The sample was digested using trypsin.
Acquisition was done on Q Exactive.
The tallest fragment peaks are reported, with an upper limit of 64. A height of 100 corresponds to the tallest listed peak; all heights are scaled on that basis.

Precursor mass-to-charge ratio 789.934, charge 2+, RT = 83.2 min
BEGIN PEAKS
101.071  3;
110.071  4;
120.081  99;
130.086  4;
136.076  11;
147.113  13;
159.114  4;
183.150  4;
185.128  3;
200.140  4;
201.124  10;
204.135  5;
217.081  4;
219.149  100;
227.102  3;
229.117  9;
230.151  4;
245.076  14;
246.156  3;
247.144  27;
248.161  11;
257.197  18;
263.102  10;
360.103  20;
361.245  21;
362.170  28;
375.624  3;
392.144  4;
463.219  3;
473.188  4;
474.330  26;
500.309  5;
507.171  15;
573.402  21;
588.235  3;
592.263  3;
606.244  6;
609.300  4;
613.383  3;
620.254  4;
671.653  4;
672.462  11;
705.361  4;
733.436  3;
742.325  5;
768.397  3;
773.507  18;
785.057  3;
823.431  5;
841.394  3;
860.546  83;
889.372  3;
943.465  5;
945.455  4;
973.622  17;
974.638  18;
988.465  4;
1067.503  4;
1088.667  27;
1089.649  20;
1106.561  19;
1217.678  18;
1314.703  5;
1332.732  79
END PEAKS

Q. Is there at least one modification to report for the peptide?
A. The answer is no.

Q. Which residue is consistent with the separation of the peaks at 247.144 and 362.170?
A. Gap of 115.026 observed, consistent with residue mass 115.027 for aspartate (D).

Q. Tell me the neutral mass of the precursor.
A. Mass (neutral) 1577.853 Da, computed as (m/z − 1.00728) × 2.

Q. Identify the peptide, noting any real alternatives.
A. VFDEDLSTVVLLTK
P(correct): 0.99

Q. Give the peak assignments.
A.
a2 219.149
imm. F 120.081
y8 860.546
y12 1332.732
b3 362.170
b2 247.144
y10 1088.667
y4 474.330
y5 573.402
y3 361.245
internal DED 360.103
y7 773.507
y11 1217.678
y9 973.622
internal FDED 507.171
internal DE 245.076
y1 147.113
y6 672.462
y2 248.161
internal FD 263.102
internal LS 201.124
internal DL 229.117
b5 606.244
y12-H2O 1314.703
internal FDE 392.144
b9-H2O 988.465
internal DEDL 473.188
y1-NH3 130.086
y2-H2O 230.151
internal DE-CO 217.081
b5-H2O 588.235

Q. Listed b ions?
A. b2, b3 and b5.

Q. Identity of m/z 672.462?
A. The peak at m/z 672.462 belongs to y6, i.e. the last 6 residues (VVLLTK), charge 1+.